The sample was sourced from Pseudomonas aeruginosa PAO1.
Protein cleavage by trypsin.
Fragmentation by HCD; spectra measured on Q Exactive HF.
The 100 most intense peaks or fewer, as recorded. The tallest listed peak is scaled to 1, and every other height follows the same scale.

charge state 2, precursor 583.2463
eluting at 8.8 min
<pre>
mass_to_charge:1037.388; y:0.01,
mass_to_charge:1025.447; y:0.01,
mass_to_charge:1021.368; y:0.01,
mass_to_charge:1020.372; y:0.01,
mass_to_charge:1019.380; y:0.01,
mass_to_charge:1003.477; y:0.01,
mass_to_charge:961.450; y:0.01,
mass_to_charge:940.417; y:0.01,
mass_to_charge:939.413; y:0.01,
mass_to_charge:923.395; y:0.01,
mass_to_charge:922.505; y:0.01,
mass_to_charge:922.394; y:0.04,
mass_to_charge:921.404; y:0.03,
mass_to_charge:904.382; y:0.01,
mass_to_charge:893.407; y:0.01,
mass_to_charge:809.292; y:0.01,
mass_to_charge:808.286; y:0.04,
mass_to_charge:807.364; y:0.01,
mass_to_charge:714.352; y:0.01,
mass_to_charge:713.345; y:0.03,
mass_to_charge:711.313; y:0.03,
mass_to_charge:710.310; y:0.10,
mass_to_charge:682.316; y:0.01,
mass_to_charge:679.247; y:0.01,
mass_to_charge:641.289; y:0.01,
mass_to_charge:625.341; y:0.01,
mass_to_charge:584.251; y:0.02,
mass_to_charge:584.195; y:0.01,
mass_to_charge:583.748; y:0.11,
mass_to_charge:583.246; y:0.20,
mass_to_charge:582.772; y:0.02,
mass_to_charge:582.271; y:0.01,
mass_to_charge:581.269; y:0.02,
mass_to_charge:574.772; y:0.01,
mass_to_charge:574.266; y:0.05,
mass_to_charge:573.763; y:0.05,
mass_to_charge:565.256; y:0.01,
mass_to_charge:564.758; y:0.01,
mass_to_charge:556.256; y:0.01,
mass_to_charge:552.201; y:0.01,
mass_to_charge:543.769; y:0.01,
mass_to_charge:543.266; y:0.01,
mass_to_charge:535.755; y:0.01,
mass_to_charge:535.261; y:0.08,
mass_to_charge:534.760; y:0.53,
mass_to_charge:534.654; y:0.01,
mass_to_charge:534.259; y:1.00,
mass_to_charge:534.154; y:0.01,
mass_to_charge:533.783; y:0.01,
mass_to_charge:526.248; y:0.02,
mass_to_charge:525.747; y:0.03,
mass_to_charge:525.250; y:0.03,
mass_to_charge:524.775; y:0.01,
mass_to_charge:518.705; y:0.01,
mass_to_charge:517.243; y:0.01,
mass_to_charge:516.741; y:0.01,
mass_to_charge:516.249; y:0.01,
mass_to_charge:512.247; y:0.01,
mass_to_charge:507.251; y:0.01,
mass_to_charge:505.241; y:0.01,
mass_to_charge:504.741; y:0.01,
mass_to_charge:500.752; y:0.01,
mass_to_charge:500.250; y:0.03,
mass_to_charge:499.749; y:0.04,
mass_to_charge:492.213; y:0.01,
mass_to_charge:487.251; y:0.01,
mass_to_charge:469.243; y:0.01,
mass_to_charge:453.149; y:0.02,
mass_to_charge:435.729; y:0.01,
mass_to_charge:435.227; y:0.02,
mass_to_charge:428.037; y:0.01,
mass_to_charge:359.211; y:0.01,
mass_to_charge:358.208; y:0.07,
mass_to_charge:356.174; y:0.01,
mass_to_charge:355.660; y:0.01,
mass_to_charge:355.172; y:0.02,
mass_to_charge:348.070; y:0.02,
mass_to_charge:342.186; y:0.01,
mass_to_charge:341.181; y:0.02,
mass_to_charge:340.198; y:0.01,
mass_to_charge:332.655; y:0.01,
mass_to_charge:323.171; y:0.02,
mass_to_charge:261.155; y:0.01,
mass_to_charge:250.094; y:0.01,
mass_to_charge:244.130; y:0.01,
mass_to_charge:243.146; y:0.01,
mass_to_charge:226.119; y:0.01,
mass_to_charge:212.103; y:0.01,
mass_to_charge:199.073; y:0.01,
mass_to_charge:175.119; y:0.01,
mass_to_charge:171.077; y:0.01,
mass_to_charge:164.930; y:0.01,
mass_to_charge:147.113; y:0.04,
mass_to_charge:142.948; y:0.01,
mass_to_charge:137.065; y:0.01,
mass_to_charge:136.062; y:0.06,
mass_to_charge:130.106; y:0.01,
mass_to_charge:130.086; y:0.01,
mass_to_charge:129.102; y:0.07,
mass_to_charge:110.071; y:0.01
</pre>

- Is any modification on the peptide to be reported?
  Yes; phosphorylation on S1.

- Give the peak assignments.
  129.102 (y(1)-H2O+), 130.086 (y(1)-NH3+), 130.106 (y(1)-H2O+ isotope), 147.113 (y(1)+), 199.073 (b(2)-H3PO4+), 212.103 (internal-PN), 243.146 (y(2)-H2O+), 244.130 (y(4)++), 261.155 (y(2)+), 340.198 (y(3)-H2O+), 341.181 (y(3)-NH3+), 342.186 (y(3)-NH3+ isotope), 355.172 (b(3)-H3PO4+), 355.660 (b(6)-H3PO4++), 356.174 (b(3)-H3PO4+ isotope), 358.208 (y(3)+), 359.211 (y(3)+ isotope), 435.227 (y(7)++), 435.729 (y(7)++ isotope), 453.149 (b(3)+), 469.243 (y(4)-H2O+), 487.251 (y(4)+), 499.749 (y(8)++), 500.250 (y(8)++ isotope), 500.752 (y(8)++ 2nd isotope), 512.247 (internal-ERPE), 534.259 (parent-H3PO4++), 534.760 (parent-H3PO4++ isotope), 535.261 (parent-H3PO4++ 2nd isotope), 581.269 (b(5)-H3PO4+), 582.271 (b(5)-H3PO4+ isotope), 583.246 (parent++), 583.748 (parent++ isotope), 584.251 (parent++ 2nd isotope), 679.247 (b(5)+), 710.310 (b(6)-H3PO4+), 711.313 (b(6)-H3PO4+ isotope), 713.345 (y(6)+), 714.352 (y(6)+ isotope), 807.364 (b(7)-H3PO4+), 808.286 (b(6)+), 809.292 (b(6)+ isotope), 921.404 (b(8)-H3PO4+), 1019.380 (b(8)+)

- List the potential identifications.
  S[Phospho]ERPEEPNK - 99%

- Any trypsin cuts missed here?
  No, none.

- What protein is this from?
  CDP-diacylglycerol--serine O-phosphatidyltransferase (pssA, Q9HVA3), residues 2 to 10.